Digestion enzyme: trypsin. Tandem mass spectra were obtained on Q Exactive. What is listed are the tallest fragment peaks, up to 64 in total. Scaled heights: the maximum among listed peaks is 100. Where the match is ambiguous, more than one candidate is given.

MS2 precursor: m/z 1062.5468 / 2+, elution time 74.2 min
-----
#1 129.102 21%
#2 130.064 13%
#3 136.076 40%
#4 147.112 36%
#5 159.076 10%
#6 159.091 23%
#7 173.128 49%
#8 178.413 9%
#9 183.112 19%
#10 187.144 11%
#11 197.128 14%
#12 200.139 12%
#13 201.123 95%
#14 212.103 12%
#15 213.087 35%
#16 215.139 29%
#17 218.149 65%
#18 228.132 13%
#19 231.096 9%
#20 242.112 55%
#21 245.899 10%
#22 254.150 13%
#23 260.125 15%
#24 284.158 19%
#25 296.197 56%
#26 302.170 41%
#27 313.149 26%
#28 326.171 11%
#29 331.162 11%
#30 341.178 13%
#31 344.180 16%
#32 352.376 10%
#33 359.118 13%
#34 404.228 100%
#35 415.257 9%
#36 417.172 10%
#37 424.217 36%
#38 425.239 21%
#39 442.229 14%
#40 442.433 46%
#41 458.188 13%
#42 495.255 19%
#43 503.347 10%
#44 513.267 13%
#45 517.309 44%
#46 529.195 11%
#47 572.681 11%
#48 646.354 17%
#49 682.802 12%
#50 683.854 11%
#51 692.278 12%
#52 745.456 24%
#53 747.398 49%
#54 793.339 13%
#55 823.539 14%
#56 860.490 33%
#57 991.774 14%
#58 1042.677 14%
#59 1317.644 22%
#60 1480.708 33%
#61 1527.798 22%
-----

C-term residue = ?
K (lysine).

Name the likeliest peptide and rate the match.
1. ISITGTAYDDQVITEIWAK [0.99]

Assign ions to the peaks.
129.102	y1-H2O
136.076	immonium Y
147.112	y1
159.076	TG internal
159.091	immonium W
173.128	a2
183.112	b2-H2O
187.144	IT-CO internal
197.128	IT-H2O internal
200.139	y2-H2O
201.123	b2
213.087	TE-H2O internal
215.139	IT internal
218.149	y2
228.132	QV internal
231.096	TE internal
242.112	TGT-H2O internal
260.125	TGT internal
284.158	SIT-H2O internal
296.197	b3-H2O
302.170	SIT internal
326.171	ITE-H2O internal
331.162	TGTA internal
344.180	ITE internal
359.118	DDQ internal
404.228	y3
415.257	b4
458.188	DDQV internal
517.309	y4
646.354	y5
747.398	y6
860.490	y7
1317.644	y11
1480.708	y12

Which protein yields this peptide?
Ig-like domain-containing protein (HMPREF9195_01375, A0AA87TGB8, Treponema medium), residues 950 to 968; number of other genes with the same peptide: 1.